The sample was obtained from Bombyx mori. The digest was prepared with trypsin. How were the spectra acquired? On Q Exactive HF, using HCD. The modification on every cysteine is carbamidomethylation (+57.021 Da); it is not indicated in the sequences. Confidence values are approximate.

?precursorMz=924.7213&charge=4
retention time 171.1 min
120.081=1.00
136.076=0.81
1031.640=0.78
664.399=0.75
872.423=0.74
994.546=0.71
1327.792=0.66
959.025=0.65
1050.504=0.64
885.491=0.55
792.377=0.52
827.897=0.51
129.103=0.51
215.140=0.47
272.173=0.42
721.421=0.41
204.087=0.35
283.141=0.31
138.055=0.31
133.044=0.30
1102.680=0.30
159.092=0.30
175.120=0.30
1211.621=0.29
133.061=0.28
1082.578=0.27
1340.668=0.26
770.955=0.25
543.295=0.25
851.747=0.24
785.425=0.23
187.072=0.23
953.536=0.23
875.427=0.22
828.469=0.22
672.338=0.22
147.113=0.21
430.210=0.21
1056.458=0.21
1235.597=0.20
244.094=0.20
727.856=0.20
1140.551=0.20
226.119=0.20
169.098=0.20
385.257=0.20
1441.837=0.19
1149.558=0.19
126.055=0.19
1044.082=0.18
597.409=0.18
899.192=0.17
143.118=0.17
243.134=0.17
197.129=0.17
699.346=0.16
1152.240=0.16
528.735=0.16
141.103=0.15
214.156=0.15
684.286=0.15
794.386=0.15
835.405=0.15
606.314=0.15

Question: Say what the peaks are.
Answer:
| m/z | ion |
|---|---|
| 120.081 | imm F |
| 133.044 | imm C(cam) |
| 136.076 | imm Y |
| 141.103 | int PA-CO |
| 169.098 | int PA |
| 175.120 | y1 |
| 215.140 | a2 |
| 226.119 | int PQ |
| 243.134 | b2 |
| 272.173 | y2 |
| 283.141 | int PAN |
| 385.257 | y3 |
| 430.210 | int PANF |
| 543.295 | int PANFI |
| 597.409 | y5 |
| 664.399 | y12^2 |
| 672.338 | b6 |
| 721.421 | y13^2 |
| 770.955 | y14^2 |
| 785.425 | b7 |
| 828.469 | y15^2 |
| 885.491 | y16^2 |
| 959.025 | y17^2 |
| 994.546 | y18^2 |
| 1031.640 | y9 |
| 1044.082 | y19^2 |
| 1102.680 | y10 |
| 1327.792 | y12 |
| 1441.837 | y13 |

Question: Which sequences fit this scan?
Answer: EIPANFIYEDEQCVAFNDVNPQAPTHVLVIPR (high)

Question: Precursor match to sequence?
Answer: Calculated m/z: 924.7095; error: +12.7 ppm.